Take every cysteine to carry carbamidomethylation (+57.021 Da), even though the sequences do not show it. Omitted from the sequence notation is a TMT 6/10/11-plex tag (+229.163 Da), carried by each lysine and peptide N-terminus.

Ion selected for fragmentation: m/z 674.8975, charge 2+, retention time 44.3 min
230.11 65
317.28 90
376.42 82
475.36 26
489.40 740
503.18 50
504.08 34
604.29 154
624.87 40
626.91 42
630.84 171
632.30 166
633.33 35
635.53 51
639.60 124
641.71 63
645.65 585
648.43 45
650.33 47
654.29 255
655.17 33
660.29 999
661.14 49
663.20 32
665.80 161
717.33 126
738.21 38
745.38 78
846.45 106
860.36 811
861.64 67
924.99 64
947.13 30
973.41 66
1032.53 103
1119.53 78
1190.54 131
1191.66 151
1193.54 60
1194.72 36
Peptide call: SWEIDLK
Conf.: high
Formula: C57[13C]8H103N11[15N]2O17
Calculated monoisotopic mass: 1347.7804 Da
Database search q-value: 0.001
Protein's organism: Mus musculus
Order taken from the database: none
Identified fragments:
317.28 b1+
376.42 y1+
475.36 a2+
489.40 y2+
503.18 b2+
604.29 y3+ or a3+
632.30 b3+
633.33 b3+ isotope
665.80 precursor-H2O++
717.33 y4+
745.38 b4+
846.45 y5+
860.36 b5+
973.41 b6+
1032.53 y6+

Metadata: The origin of the sample is Mus musculus. Recorded for this sample: material: liver; strain: Collaborative Cross inbred strains (mixed); mixed: 10 Collaborative Cross mice of both sexes plus pooled reference channel. Digest: trypsin. The instrument in this experiment was Orbitrap Fusion Lumos; ions were fragmented by CID. Fragment m/z values are accurate only to about 0.5.